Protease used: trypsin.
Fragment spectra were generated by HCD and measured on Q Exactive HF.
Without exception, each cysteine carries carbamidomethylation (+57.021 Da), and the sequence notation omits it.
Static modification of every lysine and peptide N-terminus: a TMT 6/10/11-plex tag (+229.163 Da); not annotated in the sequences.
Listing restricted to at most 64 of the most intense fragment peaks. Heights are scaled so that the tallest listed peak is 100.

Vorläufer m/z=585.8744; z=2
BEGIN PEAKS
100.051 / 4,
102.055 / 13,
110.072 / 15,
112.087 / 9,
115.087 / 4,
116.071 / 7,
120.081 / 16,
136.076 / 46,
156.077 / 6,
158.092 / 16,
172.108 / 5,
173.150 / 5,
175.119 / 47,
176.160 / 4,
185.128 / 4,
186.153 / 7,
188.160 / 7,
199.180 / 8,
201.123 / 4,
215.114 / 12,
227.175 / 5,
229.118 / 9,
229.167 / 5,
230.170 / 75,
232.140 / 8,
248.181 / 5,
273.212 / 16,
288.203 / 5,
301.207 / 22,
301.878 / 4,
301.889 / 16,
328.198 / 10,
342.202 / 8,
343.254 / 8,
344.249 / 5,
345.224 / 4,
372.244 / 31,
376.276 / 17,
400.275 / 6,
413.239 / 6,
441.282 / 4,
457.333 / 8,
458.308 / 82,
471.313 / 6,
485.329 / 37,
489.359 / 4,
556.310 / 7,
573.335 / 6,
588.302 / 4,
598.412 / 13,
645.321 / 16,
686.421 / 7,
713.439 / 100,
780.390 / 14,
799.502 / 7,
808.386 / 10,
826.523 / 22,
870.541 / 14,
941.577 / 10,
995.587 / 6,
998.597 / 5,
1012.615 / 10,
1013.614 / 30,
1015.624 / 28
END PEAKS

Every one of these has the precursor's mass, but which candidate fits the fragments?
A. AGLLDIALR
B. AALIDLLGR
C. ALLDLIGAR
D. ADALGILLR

AALIDLLGR, candidate B. Matched b and y ions: 5 for A, 14 for B, 3 for C and 4 for D.

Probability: 99%
Fragment ions:
| m/z | ion |
|---|---|
| 112.087 | imm R-NH3 |
| 158.092 | y1-NH3 |
| 175.119 | y1 |
| 185.128 | int(AL) |
| 199.180 | int(LI-CO) |
| 201.123 | int(ID-CO) |
| 215.114 | y2-NH3 |
| 227.175 | int(LI) |
| 229.118 | int(ID) |
| 230.170 | tag ion |
| 232.140 | y2 |
| 273.212 | a1 |
| 301.207 | b1 |
| 328.198 | y3-NH3 |
| 342.202 | int(LID) |
| 344.249 | a2 |
| 345.224 | y3 |
| 372.244 | b2 |
| 413.239 | int(ALID) |
| 441.282 | y4-NH3 |
| 457.333 | a3 |
| 458.308 | y4 |
| 485.329 | b3 |
| 556.310 | y5-NH3 |
| 573.335 | y5 |
| 598.412 | b4 |
| 686.421 | y6 |
| 713.439 | b5 |
| 799.502 | y7 |
| 826.523 | b6 |
| 870.541 | y8 |